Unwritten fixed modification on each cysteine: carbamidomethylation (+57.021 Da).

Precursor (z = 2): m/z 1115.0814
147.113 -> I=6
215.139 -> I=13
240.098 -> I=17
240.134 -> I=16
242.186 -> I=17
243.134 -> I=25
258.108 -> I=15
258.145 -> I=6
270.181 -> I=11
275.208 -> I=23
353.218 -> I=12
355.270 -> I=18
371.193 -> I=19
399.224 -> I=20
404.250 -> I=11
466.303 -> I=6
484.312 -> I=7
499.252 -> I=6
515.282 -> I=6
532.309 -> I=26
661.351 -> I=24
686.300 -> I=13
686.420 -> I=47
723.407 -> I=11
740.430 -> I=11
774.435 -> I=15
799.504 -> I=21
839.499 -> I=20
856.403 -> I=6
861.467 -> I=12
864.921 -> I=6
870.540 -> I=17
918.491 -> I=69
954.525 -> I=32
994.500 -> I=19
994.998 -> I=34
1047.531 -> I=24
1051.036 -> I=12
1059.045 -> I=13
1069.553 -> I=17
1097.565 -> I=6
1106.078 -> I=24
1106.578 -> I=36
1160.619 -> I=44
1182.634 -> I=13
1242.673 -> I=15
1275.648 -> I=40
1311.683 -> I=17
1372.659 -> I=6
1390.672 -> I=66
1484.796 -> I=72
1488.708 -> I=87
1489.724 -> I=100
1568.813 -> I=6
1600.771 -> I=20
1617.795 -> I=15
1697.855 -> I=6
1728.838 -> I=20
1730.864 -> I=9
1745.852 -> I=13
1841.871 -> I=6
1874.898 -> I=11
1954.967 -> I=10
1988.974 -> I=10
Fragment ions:
918.491,y(8)
1390.672,y(12)
1160.619,y(10)
1275.648,y(11)
1106.578,prec-NH3++
994.998,y(17)++ iso1
954.525,b(8)
532.309,y(4)
243.134,internal-LE
1047.531,y(9)
661.351,y(5)
1106.078,prec-H2O++
275.208,y(2)
1600.771,y(14)-NH3
839.499,b(7)
1728.838,y(15)-NH3
994.500,y(17)++
371.193,internal-LEQ
355.270,b(3)
1311.683,b(11)
240.098,internal-EQ-H2O
242.186,b(2)
1069.553,b(9)
240.134,internal-EK-H2O
774.435,y(6)
1617.795,y(14)
258.108,internal-EQ
215.139,internal-LE-CO
1182.634,b(10)
1745.852,y(15)
861.467,y(7)
1874.898,y(16)
404.250,y(3)
740.430,b(6)
723.407,b(6)-NH3
1954.967,b(17)
484.312,b(4)
1568.813,b(14)
864.921,y(15)-NH3++
258.145,internal-EK
515.282,y(4)-NH3
1372.659,y(12)-H2O
466.303,b(4)-H2O
499.252,internal-LEQQ
1697.855,b(15)
147.113,y(1)
Interpretation: IKLEQQVDDLEGSLEQEKK
Certainty: 98%
Next best: -
Mods: none | Monoisotopic mass: 2228.1536 Da | Mass error: -2.4 ppm | Explained intensity: 65% | Backbone bonds with an ion: 17 of 18 | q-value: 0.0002 | Order not shown by the fragments: I1-K2

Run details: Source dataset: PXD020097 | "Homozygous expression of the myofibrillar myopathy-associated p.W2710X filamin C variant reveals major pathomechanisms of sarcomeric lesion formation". Species sampled: Mus musculus. The sample: material: soleus muscle fiber sarcoplasm, laser-microdissected; extract: tryptic digest. Digestion of the proteins employed trypsin. The mass spectrometer was Q Exactive.